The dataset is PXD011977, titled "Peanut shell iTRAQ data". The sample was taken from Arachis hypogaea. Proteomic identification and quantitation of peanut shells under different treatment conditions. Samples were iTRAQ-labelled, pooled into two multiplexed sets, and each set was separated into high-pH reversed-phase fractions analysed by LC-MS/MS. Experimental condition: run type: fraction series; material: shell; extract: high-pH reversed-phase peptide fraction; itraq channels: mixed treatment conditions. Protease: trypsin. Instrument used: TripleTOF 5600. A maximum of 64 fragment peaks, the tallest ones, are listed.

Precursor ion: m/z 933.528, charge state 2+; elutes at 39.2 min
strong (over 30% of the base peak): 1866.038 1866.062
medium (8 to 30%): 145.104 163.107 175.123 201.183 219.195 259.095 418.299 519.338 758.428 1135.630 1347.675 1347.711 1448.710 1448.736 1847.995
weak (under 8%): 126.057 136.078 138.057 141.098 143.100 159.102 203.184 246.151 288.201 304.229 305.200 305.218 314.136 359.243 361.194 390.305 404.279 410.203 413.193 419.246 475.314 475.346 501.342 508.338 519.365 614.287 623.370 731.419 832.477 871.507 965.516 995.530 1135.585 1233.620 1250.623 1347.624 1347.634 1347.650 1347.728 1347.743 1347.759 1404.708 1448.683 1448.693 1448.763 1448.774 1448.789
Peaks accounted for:
b1	418.299
y13	1347.675
y14	1448.736
b2	519.338
y8	758.428
y11	1135.630
a1	390.305
b6	995.530
b2-H2O	501.342
b4	731.419
y3	359.243
Imm-Y	136.078
y12-NH3	1233.620
y12	1250.623
internal-TPD	314.136
y9	871.507
y2	246.151
b5	832.477
Potential peptides:
* (+304.21)-LTPDTYIGAAAELAR - 0.99
Chemical formula: C76[13C]7H136N21[15N]O26; Theoretical neutral mass: 1865.0201 Da; Bond coverage: 9 of 14; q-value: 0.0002; Protein: Adenylosuccinate lyase (Ahy_B07g087856, A0A444YD57)